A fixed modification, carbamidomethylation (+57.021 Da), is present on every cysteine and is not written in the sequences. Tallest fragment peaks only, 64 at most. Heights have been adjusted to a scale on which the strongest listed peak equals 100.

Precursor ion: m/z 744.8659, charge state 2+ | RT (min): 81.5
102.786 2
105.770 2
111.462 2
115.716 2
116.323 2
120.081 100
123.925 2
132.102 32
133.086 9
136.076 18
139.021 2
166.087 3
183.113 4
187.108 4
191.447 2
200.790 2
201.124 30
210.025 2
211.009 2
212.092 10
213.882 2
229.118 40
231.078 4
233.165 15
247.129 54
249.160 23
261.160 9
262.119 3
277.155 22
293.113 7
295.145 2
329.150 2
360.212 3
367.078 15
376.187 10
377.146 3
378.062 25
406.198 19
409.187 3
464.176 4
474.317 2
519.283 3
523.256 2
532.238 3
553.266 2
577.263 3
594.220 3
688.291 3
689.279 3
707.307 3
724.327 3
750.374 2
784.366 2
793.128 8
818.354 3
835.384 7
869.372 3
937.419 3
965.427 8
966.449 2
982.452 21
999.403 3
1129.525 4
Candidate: IYELSDNFFLDL
Est. probability: 0.99
Chemical formula: C71H101N13O22
Calculated monoisotopic mass: 1487.7184 Da
Precursor error: -0.8 ppm
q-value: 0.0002
Protein match: Activator of photopigment and puc expression (slr1694, P74295)
Position in protein: 139-150
Species: Synechocystis sp.
Peak identities:
120.081 immonium F
132.102 y1
136.076 immonium Y
183.113 int(LS-H2O)
201.124 int(LS)
229.118 y2-H2O
233.165 int(FL-CO)
247.129 y2
249.160 a2
261.160 int(FL)
262.119 int(NF)
277.155 b2
293.113 int(YE)
295.145 int(FF)
360.212 y3
376.187 int(FLD)
377.146 int(DNF)
406.198 b3
409.187 int(NFF)
464.176 int(SDNF)
519.283 b4
523.256 int(FFLD)
818.354 b7-NH3
835.384 b7
965.427 b8-NH3
982.452 b8
1129.525 b9

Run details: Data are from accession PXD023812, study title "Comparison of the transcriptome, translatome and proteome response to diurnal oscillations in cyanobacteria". The specimen is from Synechocystis sp. PCC 6803 substr. GT-I. Experimental condition: strain: PCC 6803 substrain GT-I; material: cells; medium: BG-11; setting: turbidostat photobioreactor, artificial day-night light regime, 7% CO2. The enzyme used for digestion was trypsin. Spectra were recorded on Q Exactive HF using HCD fragmentation.